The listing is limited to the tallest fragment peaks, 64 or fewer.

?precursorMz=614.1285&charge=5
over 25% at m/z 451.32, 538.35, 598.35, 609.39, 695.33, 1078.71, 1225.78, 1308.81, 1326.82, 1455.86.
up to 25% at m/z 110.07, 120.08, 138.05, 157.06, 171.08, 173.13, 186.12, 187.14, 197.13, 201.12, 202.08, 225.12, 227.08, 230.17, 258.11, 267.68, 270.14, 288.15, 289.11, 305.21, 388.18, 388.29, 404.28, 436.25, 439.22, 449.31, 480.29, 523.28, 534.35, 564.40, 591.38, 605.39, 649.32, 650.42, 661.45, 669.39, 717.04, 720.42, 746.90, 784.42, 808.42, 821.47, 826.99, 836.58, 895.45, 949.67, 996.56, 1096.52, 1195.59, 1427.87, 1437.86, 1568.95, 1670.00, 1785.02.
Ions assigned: 451.32 = y1, 695.33 = b4, 609.39 = y3, 538.35 = y2, 808.42 = b5, 895.45 = b6, 305.21 = whole tag, 436.25 = b1, 1195.59 = b9, 591.38 = y3-H2O, 289.11 = internal-SSN, 996.56 = y7, 388.18 = internal-SSNV, 1096.52 = b8, 270.14 = internal-LSS-H2O, 523.28 = b2, 288.15 = internal-LSS
Candidate: [TMTpro]-MSGDLSSNVTVSVTSSTISSNVASK[TMTpro] (probable, 90%)
Elemental formula: C115[13C]14H222N30[15N]4O48S
Monoisotopic mass: 3065.6048 Da
Mass error: +0.4 ppm
Intensity explained: 34%
Backbone bonds with an ion: 11 of 24
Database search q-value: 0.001
Neutral mass: 3065.606 Da

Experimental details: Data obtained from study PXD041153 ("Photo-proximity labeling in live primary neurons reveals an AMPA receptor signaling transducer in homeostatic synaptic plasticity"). Organism of origin: Rattus norvegicus. Recorded for this sample: material: primary neurons. Cleavage enzyme: trypsin. The data come from Orbitrap Exploris 480. Charge deconvolution was applied to those fragments whose charge was readable.